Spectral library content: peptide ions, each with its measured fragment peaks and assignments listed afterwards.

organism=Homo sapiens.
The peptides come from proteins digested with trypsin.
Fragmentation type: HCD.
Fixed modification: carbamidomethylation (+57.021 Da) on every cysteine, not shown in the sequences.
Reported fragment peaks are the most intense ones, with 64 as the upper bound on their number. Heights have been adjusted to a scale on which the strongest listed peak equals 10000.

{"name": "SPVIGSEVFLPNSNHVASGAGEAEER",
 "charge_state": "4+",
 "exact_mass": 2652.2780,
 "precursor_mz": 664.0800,
 "peak_mz": [120.081, 175.119, 187.072, 233.165, 284.161, 304.162, 325.156, 345.657, 360.675, 385.208, 397.246, 433.205, 458.743, 468.221, 504.242, 515.285, 536.247, 542.249, 550.237, 561.254, 579.943, 633.283, 649.307, 652.331, 670.342, 682.376, 690.306, 707.321, 720.347, 751.400, 761.336, 764.345, 769.410, 803.866, 804.361, 807.374, 812.870, 818.362, 869.412, 888.490, 898.468, 905.398, 916.479, 935.435, 942.947, 946.979, 976.434, 992.465, 1011.527, 1029.564, 1075.510, 1121.501],
 "rel": [1537, 129, 130, 146, 191, 331, 153, 111, 202, 139, 189, 348, 531, 148, 889, 235, 280, 2476, 243, 136, 458, 263, 282, 256, 639, 109, 876, 181, 263, 211, 127, 403, 2191, 433, 850, 103, 10000, 237, 766, 139, 431, 451, 2646, 175, 611, 147, 659, 129, 135, 536, 181, 113],
 "annotation": ["imm. F", "y1", "internal-GE", "", "b3", "y2", "", "y6²⁺", "", "", "b4", "y3", "", "", "y4", "", "", "y16³⁺", "internal-PNSNH", "", "y17³⁺", "y5", "internal-PNSNHV", "b7-H2O", "b7", "", "y6", "y14²⁺", "", "b8-H2O", "y7", "y15²⁺", "b8", "y16-H2O²⁺", "y16-NH3²⁺", "", "y16²⁺", "y8", "y17²⁺", "", "b9-H2O", "y9", "b9", "", "y18²⁺", "b19²⁺", "y10", "", "", "b10", "y11", ""]}
Confidence in the match: very high

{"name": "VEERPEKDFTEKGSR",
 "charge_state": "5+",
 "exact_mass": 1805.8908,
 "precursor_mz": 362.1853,
 "peak_mz": [120.081, 129.103, 149.024, 175.120, 201.124, 215.625, 224.138, 229.119, 235.108, 240.135, 262.152, 319.173, 339.180, 351.186, 356.521, 358.784, 358.985, 390.951, 391.201, 395.453, 395.704, 397.182, 404.212, 412.207, 412.456, 412.717, 418.708, 418.958, 423.211, 423.462, 427.714, 427.965, 428.730, 431.887, 432.220, 433.703, 447.268, 455.300, 470.231, 483.920, 484.254, 493.240, 507.239, 512.248, 515.246, 520.931, 526.935, 533.257, 534.278, 548.760, 558.269, 576.309, 595.285, 613.284, 622.283, 623.280, 634.304],
 "rel": [314, 1180, 255, 142, 585, 153, 200, 321, 197, 202, 159, 1597, 272, 396, 145, 244, 269, 649, 826, 1705, 2209, 531, 145, 192, 146, 629, 728, 1229, 6855, 10000, 2183, 3262, 159, 206, 209, 256, 454, 335, 826, 302, 453, 150, 170, 150, 170, 174, 462, 434, 211, 189, 179, 196, 148, 151, 198, 515, 187],
 "annotation": ["imm. F", "", "", "y1", "a2", "y4-NH3²⁺", "y4²⁺", "b2", "", "", "y2", "y3", "y6²⁺", "", "y9³⁺", "precursor-NH3⁵⁺", "precursor-NH3⁵⁺+i", "", "", "", "", "", "", "", "", "y7²⁺", "", "", "", "", "", "", "", "y11³⁺", "y11³⁺+i", "", "y4", "", "y8²⁺", "y12³⁺", "y12³⁺+i", "", "", "", "", "", "y13³⁺", "", "y9²⁺", "", "", "y5", "", "", "", "", ""]}
Confidence in the match: very high